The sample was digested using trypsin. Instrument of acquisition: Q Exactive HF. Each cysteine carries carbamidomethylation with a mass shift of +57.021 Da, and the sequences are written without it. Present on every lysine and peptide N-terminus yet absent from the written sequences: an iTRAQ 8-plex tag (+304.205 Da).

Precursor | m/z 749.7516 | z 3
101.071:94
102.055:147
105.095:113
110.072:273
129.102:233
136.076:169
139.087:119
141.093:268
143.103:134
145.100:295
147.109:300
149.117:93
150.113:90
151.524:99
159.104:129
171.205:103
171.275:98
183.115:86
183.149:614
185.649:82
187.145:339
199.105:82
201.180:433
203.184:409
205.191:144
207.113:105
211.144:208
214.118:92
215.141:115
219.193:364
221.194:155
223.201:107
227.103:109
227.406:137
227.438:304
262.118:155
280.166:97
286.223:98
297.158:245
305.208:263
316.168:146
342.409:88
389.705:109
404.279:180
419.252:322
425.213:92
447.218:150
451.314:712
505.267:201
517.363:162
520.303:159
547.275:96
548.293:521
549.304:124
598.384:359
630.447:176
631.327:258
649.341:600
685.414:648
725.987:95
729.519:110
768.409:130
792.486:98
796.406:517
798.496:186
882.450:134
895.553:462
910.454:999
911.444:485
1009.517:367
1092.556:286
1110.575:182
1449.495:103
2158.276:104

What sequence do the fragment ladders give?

Neutral precursor mass: 2246.233 Da, from m/z 749.7516 at charge 3+.

Reading from the C-terminal end, the y series starts at water plus a proton (19.018):
y1 451.314: +432.296 = K(+304.21)
y2 598.384: +147.070 = F
y3 685.414: +87.030 = S
y4 798.496: +113.082 = L/I
y5 895.553: +97.057 = P
Gap between the last y ion and the whole peptide (MH+): 1351.69 = residues not identified by this step

b-ion series, N-terminus onward, starting at 1.007 (a proton):
b1 419.252: +418.245 = N with the terminal +304.21
b2 548.293: +129.041 = E
b3 649.341: +101.048 = T
b4 796.406: +147.065 = F
b5 910.454: +114.048 = N
b6 1009.517: +99.063 = V
b7 1110.575: +101.058 = T

b 1110.575 plus y 895.553 differs from the neutral mass plus two protons by 242.12 = a gap that could be E + L/I, or N + Q

The steps fix NETFNVT[242.12 Da]PLSFK, where a mass stands for residues that they leave open. I and L are not distinguished.

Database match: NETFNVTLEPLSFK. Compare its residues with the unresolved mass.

- LE: calculated 242.127, observed 242.12
Whole peptide: calculated 2246.241 Da, measured 2246.233.

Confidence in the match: near certain
Fragment ions:
- 102.055: imm E
- 305.208: tag ion
- 419.252: b1
- 451.314: y1
- 520.303: a2
- 548.293: b2
- 598.384: y2
- 631.327: b3-H2O
- 649.341: b3
- 685.414: y3
- 768.409: a4
- 796.406: b4
- 798.496: y4
- 882.450: a5
- 895.553: y5
- 910.454: b5
- 1009.517: b6
- 1092.556: b7-H2O
- 1110.575: b7